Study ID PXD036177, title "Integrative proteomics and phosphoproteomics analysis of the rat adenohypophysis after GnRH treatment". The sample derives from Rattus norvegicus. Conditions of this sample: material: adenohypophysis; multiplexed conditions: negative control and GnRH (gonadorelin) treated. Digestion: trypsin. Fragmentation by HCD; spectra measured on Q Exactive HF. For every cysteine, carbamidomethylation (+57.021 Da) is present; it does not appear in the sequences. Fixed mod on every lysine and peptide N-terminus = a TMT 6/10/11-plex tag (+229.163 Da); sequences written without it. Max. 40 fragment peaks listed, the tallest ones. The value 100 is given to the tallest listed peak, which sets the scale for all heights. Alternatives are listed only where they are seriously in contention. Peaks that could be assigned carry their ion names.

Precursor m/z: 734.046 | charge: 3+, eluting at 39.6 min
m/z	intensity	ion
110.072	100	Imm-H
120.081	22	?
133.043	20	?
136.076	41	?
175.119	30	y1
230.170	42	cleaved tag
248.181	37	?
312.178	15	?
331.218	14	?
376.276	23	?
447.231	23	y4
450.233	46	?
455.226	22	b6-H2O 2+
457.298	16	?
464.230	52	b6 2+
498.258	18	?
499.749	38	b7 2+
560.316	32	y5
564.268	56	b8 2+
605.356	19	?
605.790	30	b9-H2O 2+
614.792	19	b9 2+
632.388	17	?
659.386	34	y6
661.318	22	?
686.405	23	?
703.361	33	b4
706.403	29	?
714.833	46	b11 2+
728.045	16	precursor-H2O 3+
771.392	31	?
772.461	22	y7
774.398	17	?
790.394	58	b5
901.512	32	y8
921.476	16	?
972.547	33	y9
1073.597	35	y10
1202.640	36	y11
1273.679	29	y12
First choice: GTWESHAETAELVLSQGR (confidence 98%)
Modified residues: only the fixed ones
Theoretical neutral mass: 2199.1123 Da
Share of listed intensity explained: 66%
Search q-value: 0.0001
Protein match: Guanine nucleotide-binding protein-like 1 (Gnl1, Q6MG06)
Neutral mass: 2199.116 Da
Residues whose order the peaks leave open: G1-E4, S15-G17
Another precursor seems to contribute: VQTQCDCCFLYWHR, charge 3, m/z 734.67; its peaks: 312.178 is y2; 457.298 is b2; 498.258 is y3; 661.318 is y4; 686.405 is b4; 921.476 is y6